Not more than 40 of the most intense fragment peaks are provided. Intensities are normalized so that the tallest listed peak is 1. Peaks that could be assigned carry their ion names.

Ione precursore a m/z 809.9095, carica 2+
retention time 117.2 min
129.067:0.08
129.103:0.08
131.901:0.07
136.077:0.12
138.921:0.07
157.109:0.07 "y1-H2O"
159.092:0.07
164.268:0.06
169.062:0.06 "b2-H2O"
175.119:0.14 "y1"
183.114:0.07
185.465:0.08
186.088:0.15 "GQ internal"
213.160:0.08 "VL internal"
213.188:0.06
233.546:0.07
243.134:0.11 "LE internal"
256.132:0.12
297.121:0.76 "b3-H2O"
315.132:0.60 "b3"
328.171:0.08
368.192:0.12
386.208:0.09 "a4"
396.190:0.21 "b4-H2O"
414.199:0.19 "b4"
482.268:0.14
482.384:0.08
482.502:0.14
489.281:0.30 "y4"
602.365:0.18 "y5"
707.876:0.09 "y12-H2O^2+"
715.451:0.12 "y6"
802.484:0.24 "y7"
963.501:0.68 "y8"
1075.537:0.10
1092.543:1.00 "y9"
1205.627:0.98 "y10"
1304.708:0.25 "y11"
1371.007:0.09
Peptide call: EGQVLEC(+58.01)SLINSIR
Chance of being right: 99%
Alternative assignments: none
Mods: carboxymethylation on C7 | Formula: C67H115N19O25S | Calculated monoisotopic mass: 1617.8032 Da | Matched intensity: 79% | Cleavages seen: 9 of 13 | Taxon: Homo sapiens | Order taken from the database: E1-Q3, N11-I13

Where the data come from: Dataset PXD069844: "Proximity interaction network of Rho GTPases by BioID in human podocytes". Organism(s): Homo sapiens. Recorded for this sample: material: immortalized podocytes, streptavidin pulldown; treatment: BioID bait Rac1; genotype: wild type. The proteins underwent trypsin digestion. Mass spectrometer used: Orbitrap Fusion.